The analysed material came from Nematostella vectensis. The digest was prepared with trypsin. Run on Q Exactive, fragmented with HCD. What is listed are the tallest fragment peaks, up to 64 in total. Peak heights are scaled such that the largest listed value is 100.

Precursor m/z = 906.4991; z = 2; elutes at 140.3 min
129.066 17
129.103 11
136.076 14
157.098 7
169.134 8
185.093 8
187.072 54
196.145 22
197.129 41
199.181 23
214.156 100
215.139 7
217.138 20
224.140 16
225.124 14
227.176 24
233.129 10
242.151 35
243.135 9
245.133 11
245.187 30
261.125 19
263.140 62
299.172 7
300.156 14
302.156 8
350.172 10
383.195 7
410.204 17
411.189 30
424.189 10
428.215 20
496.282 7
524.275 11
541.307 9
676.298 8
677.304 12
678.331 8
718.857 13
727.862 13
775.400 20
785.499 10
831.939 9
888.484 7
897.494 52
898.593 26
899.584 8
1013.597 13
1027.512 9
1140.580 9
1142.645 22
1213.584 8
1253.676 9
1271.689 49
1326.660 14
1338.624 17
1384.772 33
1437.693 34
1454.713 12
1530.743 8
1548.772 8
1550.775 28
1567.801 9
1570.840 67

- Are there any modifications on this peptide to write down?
  No modification to report.

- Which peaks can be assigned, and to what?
  245.187 → y2
1013.597 → y9
1142.645 → y10
1271.689 → y11
1384.772 → y12
1570.840 → y14
242.151 → b2
299.172 → b3
428.215 → b4
678.331 → b12(2+)
1454.713 → b13
727.862 → b13(2+)
1567.801 → b14
227.176 → y2-H2O
1253.676 → y11-H2O
224.140 → b2-H2O
225.124 → b2-NH3
410.204 → b4-H2O
411.189 → b4-NH3
524.275 → b5-NH3
1338.624 → b12-NH3
1437.693 → b13-NH3
718.857 → b13-H2O(2+)
1550.775 → b14-NH3
775.400 → b14-H2O(2+)
831.939 → b15-H2O(2+)
214.156 → a2
897.494 → precursor-H2O(2+)
129.103 → int(GV-CO)
157.098 → int(GV)
187.072 → int(GE)
215.139 → int(EI-CO)
243.135 → int(EI)
300.156 → int(IGE)

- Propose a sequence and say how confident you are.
  QIGEIEEDLRDGVLLL, high, 99%

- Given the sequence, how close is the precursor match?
  From the calculated m/z, 906.4911, an error of +8.8 ppm follows.

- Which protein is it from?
  Alpha actinin (NEMVEDRAFT_v1g206855, A7S4X0), residues 47 to 62.

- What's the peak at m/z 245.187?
  Peak m/z 245.187 -> y2: the last 2 residues (LL), charge 1+.

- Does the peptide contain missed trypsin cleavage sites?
  1 in total, after R10.